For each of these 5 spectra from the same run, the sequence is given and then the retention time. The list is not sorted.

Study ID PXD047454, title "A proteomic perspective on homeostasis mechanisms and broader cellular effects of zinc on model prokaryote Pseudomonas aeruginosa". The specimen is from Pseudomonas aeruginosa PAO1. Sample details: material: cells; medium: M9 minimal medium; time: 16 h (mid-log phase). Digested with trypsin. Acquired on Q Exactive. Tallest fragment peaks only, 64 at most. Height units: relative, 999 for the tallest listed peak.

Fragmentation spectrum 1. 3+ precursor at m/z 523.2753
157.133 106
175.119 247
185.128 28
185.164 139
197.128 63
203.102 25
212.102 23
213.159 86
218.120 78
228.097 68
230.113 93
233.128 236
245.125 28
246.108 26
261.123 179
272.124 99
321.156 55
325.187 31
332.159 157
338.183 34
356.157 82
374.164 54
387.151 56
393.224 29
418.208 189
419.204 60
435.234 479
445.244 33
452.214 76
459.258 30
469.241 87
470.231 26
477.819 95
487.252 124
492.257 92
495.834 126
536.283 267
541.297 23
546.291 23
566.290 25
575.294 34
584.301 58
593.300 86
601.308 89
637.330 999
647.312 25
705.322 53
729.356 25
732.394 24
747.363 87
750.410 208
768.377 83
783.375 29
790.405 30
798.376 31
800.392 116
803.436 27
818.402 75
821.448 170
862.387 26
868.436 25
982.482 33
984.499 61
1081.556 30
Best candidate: SGTQLPYAITTPYR [99%]
Matched peaks:
157.13: int(AI-CO)
175.12: y1
185.13: int(AI)
203.10: int(TT)
212.10: int(TQ-H2O)
218.12: y3 2+
228.10: b3-H2O
230.11: int(TQ)
233.13: int(PY-CO)
246.11: b3
261.12: int(PY)
321.16: y2-NH3
332.16: int(PYA)
338.18: y2
356.16: b4-H2O
374.16: b4
418.21: y3-NH3
435.23: y3
445.24: int(LPYA)
459.26: a5
469.24: b5-H2O
470.23: b5-NH3
487.25: b5
536.28: y4
546.29: int(PYAIT)
566.29: b6-H2O
584.30: b6
637.33: y5
729.36: b7-H2O
732.39: y6-H2O
747.36: b7
750.41: y6
790.41: a8
800.39: b8-H2O
803.44: y7-H2O
818.40: b8
821.45: y7
984.50: y8
1081.56: y9
Recorded at 121.3 min

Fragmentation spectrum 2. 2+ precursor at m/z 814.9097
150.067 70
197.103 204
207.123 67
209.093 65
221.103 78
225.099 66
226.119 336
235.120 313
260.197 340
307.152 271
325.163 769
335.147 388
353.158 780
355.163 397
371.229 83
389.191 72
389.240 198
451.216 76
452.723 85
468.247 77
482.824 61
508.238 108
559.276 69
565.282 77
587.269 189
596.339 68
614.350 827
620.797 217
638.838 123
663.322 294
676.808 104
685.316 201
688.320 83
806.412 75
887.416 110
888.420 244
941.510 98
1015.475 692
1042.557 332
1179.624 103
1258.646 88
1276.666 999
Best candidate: GASHPHTAQQPQELK [99%]
Matched peaks:
197.10: int(SH-CO)
207.12: int(HP-CO)
225.10: int(SH)
226.12: int(QP)
235.12: int(HP)
260.20: y2
325.16: a4
335.15: b4-H2O
353.16: b4
355.16: int(PQE)
371.23: y3-H2O
389.24: y3
468.25: int(PQEL)
508.24: b10 2+
559.28: a6
587.27: b6
596.34: y5-H2O
614.35: y5
620.80: b12 2+
638.84: y11 2+
663.32: int(PHTAQQ)
676.81: b13-NH3 2+
685.32: b13 2+
688.32: b7
887.42: b9
941.51: y8
1015.48: b10
1042.56: y9
1179.62: y10
1258.65: y11-H2O
1276.67: y11
Recorded at 18.5 min

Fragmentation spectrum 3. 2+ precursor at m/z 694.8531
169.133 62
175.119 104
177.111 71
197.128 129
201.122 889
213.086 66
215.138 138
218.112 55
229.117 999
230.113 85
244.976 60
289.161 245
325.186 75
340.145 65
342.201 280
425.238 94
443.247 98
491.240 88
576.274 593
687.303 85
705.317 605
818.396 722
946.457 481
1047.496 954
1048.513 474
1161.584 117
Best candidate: DLLTQLEGTENR [99%]
Matched peaks:
175.12: y1
197.13: int(LT-H2O)
201.12: a2
215.14: int(LT)
229.12: b2
230.11: int(TQ)
289.16: y2
342.20: b3
425.24: b4-H2O
443.25: b4
576.27: y5
687.30: y6-H2O
705.32: y6
818.40: y7
946.46: y8
1047.50: y9
Recorded at 146.3 min

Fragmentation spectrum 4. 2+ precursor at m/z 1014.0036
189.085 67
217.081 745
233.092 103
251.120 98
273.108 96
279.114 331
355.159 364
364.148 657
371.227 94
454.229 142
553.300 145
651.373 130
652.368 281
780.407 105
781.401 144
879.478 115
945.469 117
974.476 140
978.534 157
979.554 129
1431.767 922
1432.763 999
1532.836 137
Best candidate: SEFMTPEQVVVEYVELK [99%]
Matched peaks:
189.09: a2
217.08: b2
233.09: int(MT)
251.12: int(FM-CO)
279.11: int(FM)
355.16: int(PEQ)
364.15: b3
371.23: y3-H2O
454.23: int(PEQV)
651.37: y5
652.37: int(PEQVVV)
780.41: y6
879.48: y7
978.53: y8
1431.77: y12
1432.76: y12 iso1
1532.84: y13
Recorded at 197.9 min

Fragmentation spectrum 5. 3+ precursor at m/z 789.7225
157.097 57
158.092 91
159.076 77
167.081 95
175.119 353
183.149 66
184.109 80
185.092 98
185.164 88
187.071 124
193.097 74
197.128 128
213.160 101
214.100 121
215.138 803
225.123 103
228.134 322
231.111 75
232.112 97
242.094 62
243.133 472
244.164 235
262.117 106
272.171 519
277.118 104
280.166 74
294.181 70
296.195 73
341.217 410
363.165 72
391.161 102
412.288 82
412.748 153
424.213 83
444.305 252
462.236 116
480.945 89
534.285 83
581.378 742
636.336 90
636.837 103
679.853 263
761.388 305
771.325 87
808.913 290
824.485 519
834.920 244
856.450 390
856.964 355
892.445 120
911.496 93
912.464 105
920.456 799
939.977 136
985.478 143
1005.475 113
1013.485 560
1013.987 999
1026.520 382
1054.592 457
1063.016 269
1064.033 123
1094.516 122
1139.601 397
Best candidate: ELVGEGNFYSGINEGELDRLR [99%]
Matched peaks:
158.09: y1-NH3
175.12: y1
215.14: a2
225.12: b2-H2O
243.13: b2
280.17: y4 2+
444.31: y3
636.34: y11 2+
636.84: y11 2+ iso1
679.85: y12 2+
761.39: y13 2+
834.92: y14 2+
920.46: y16 2+
1013.49: y18 2+
1013.99: y18 2+ iso1
1063.02: y19 2+
Recorded at 150.3 min